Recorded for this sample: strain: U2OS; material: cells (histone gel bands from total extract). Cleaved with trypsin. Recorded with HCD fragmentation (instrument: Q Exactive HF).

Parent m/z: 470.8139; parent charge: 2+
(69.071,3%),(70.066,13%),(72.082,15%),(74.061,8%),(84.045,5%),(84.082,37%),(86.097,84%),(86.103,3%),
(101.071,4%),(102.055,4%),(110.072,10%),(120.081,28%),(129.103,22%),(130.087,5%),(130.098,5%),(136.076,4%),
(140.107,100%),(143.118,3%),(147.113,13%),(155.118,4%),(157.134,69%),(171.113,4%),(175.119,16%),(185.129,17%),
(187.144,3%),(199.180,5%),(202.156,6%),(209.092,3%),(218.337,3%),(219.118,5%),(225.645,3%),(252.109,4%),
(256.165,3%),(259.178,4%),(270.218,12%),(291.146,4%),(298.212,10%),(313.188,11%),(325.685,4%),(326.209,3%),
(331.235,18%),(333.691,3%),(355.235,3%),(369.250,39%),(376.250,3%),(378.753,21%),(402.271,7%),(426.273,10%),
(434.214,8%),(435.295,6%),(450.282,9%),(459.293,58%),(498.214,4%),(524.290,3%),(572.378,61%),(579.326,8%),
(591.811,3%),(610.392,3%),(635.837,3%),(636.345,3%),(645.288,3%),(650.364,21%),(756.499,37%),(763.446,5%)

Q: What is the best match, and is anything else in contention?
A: ALK[+56.0262]LGAK[+56.0262]K 90%

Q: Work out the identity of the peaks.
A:
ion	m/z
y1	147.113
y2	331.235
y3	402.271
y4	459.293
y5	572.378
y6	756.499
y6²⁺	378.753
y7²⁺	435.295
b2	185.129
b3	369.250
b6	610.392
y1-H2O	129.103
y1-NH3	130.087
a2	157.134
internal LG-CO	143.118
internal LG	171.113
internal AK[+56.0262]	256.165
internal LK[+56.0262]-CO	270.218
internal LK[+56.0262]	298.212
internal GAK[+56.0262]	313.188
internal K[+56.0262]LG	355.235
internal K[+56.0262]LGA	426.273
K-NH3 immonium	84.082
L/I immonium	86.097

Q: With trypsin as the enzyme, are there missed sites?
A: No missed cleavages.

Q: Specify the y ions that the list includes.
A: y1, y2, y3, y4, y5, y6 and y7.